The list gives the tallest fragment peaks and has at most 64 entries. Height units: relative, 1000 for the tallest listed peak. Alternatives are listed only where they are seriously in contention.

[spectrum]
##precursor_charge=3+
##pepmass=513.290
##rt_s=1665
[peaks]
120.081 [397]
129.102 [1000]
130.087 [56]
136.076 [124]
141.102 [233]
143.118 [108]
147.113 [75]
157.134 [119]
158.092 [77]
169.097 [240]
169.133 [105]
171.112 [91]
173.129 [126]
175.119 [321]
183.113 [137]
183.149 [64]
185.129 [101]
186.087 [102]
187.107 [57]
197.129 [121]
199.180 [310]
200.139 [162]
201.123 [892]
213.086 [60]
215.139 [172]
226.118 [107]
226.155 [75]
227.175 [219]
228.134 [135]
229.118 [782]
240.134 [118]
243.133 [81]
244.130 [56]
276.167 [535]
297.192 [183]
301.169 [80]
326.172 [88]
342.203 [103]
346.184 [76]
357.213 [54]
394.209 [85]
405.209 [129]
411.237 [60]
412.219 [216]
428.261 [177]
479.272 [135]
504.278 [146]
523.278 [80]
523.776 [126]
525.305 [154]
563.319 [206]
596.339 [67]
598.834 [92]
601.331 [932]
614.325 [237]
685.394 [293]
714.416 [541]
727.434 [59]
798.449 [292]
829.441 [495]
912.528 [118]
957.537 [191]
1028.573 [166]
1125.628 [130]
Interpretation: VEIAPAKDLPVETR, probability 50%; alternatively VELAPAKDLPVETR, probability 50%
Observed mass: 1536.848 Da
Marked peaks under the best match: 141.102 internal-AP-CO, 157.134 internal-IA-CO, 158.092 y1-NH3, 169.097 internal-AP, 169.133 internal-PV-CO, 175.119 y1, 185.129 internal-IA, 197.129 internal-PV, 200.139 internal-AK, 201.123 a2, 215.139 internal-EI-CO, 229.118 b2, 240.134 internal-APA, 243.133 internal-EI, 244.130 y4-NH3++, 276.167 y2, 297.192 internal-PAK, 301.169 y5++, 326.172 internal-DLP, 342.203 b3, 357.213 internal-KDL, 405.209 y3, 412.219 internal-PAKD, 479.272 y8++, 504.278 y4, 525.305 internal-PAKDL, 563.319 y10++, 598.834 y11++, 601.331 y5, 714.416 y6, 829.441 y7, 957.537 y8, 1028.573 y9, 1125.628 y10

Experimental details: enzyme=trypsin. Tandem mass spectra were obtained on Q Exactive.